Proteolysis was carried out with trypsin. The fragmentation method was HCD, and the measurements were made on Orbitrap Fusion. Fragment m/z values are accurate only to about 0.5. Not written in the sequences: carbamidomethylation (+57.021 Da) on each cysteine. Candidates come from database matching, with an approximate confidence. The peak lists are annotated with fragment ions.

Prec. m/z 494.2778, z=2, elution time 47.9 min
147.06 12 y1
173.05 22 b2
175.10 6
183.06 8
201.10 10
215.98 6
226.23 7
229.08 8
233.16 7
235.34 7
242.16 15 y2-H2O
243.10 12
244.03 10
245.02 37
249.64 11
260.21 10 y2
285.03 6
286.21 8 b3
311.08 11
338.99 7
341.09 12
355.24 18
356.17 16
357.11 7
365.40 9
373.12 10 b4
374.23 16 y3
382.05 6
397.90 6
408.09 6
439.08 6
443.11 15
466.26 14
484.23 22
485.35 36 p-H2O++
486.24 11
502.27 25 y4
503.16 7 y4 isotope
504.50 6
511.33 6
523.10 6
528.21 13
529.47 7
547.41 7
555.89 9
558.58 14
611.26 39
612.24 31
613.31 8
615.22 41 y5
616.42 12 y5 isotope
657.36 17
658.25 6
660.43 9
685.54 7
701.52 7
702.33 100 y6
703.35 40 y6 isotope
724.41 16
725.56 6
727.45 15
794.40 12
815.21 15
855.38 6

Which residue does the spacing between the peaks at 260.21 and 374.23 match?
It works out to 114.02, which fits asparagine (N) (residue mass 114.04).

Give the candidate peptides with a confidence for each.
GDISIQNIK
Confidence in the match: near certain, 99%